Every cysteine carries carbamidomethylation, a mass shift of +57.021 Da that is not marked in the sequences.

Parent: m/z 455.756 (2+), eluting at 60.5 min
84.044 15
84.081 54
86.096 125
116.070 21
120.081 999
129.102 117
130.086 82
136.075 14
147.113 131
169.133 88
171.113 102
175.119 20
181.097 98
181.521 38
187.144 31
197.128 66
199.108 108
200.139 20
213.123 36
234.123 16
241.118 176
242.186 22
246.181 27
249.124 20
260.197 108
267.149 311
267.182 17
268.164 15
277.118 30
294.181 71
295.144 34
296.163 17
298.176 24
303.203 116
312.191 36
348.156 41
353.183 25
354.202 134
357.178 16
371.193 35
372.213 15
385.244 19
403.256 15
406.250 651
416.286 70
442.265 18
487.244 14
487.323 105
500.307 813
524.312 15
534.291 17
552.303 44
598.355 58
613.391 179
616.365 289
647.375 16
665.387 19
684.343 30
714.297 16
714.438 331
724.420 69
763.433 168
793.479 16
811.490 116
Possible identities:
1. FFEAIGVK 0.99
Bond coverage: 7 of 7
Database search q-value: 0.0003
Species: Pisum sativum
Residues whose order the peaks leave open: none
Peaks accounted for: [(147.113, "y1"), (246.181, "y2"), (303.203, "y3"), (416.286, "y4"), (487.323, "y5"), (616.365, "y6"), (763.433, "y7"), (295.144, "b2"), (129.102, "y1-H2O"), (130.086, "y1-NH3"), (598.355, "y6-H2O"), (267.149, "a2"), (348.156, "int FEA"), (371.193, "int EAIG"), (84.044, "immonium E-H2O"), (84.081, "immonium K-NH3"), (86.096, "immonium L/I"), (120.081, "immonium F")]

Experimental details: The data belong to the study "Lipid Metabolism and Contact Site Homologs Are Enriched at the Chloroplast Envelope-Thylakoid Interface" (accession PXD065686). The material is from Lathyrus oleraceus. Recorded for this sample: material: chloroplast membrane fraction; extract: sucrose gradient membrane fraction, in-gel tryptic digest. Proteolysis was carried out with trypsin. Data were collected on Orbitrap Eclipse.